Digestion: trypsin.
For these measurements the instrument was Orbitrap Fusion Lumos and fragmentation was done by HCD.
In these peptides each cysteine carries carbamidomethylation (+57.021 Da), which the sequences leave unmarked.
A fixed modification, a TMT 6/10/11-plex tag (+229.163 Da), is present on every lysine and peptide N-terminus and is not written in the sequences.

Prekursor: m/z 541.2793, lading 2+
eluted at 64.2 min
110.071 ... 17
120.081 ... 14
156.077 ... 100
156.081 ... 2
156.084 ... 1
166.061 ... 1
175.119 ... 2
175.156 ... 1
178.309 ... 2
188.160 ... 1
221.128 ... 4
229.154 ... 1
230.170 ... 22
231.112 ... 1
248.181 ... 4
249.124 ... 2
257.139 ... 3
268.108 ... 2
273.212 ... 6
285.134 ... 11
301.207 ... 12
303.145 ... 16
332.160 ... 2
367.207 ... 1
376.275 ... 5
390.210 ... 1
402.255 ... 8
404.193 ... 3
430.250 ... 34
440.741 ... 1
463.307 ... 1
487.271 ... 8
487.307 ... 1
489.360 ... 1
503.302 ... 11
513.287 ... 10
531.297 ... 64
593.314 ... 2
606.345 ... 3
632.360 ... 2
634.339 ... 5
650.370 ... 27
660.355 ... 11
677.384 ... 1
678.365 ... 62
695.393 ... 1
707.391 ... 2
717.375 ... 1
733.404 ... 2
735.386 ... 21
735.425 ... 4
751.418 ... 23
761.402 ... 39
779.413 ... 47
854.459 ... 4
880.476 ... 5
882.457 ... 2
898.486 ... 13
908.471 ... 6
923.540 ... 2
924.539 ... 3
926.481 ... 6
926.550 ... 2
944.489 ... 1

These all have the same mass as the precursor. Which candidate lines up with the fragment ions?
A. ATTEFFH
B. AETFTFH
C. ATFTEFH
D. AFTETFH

Option B: AETFTFH. b and y ions with a match: 7 for A, 9 for B, 7 for C and 7 for D.

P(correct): 0.99
Assigned peaks: 110.071 immonium H, 120.081 immonium F, 156.077 y1, 221.128 TF-CO internal, 230.170 whole tag, 231.112 TF-H2O internal, 249.124 TF internal, 273.212 a1, 285.134 y2-H2O, 301.207 b1, 303.145 y2, 402.255 a2, 404.193 y3, 430.250 b2, 503.302 a3, 513.287 b3-H2O, 531.297 b3, 650.370 a4, 660.355 b4-H2O, 678.365 b4, 751.418 a5, 761.402 b5-H2O, 779.413 b5, 898.486 a6, 908.471 b6-H2O, 926.481 b6